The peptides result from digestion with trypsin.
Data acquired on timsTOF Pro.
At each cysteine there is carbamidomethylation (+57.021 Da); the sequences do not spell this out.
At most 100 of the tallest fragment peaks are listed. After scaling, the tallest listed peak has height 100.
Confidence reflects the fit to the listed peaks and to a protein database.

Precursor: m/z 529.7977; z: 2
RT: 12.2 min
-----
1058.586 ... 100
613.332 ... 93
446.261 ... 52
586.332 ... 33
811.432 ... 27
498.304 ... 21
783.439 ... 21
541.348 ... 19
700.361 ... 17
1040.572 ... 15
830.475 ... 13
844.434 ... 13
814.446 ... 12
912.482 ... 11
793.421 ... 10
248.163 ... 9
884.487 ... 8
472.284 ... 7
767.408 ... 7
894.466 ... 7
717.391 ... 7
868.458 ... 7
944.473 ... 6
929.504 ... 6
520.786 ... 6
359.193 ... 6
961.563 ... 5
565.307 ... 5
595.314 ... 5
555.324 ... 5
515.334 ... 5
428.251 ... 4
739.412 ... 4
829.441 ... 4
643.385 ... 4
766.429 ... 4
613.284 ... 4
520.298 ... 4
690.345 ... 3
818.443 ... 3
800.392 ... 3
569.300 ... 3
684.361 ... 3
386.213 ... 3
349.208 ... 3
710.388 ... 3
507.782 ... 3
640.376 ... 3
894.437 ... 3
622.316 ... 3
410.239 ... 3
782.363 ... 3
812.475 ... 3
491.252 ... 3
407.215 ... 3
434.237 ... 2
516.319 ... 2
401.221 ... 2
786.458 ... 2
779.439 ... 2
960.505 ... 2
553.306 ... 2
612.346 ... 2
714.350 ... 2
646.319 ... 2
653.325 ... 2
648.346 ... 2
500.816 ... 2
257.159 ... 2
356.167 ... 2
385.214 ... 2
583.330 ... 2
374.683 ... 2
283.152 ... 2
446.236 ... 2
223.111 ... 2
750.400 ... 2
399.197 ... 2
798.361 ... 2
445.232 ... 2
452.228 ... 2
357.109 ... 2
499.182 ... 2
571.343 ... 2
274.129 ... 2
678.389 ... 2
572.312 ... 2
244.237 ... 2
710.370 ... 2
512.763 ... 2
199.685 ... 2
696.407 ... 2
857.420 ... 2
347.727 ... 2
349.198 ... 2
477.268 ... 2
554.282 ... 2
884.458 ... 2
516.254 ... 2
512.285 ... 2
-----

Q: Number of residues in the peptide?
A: 9 residues in total.

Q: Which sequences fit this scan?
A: DLLRDPTTK, 99%

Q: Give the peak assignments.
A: y2 248.163, y3 349.208, y4-H2O 428.251, y4 446.261, y8²⁺ 472.284, b4 498.304, p-H2O²⁺ 520.786, b5-H2O 595.314, b5 613.332, y6-NH3 700.361, b6 710.388, y6 717.391, a7 783.439, b7-H2O 793.421, b7 811.432, y7-H2O 812.475, y7 830.475, a8 884.487, b8-H2O 894.466, b8 912.482, p 1058.586

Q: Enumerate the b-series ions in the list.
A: b4, b5, b6, b7 and b8.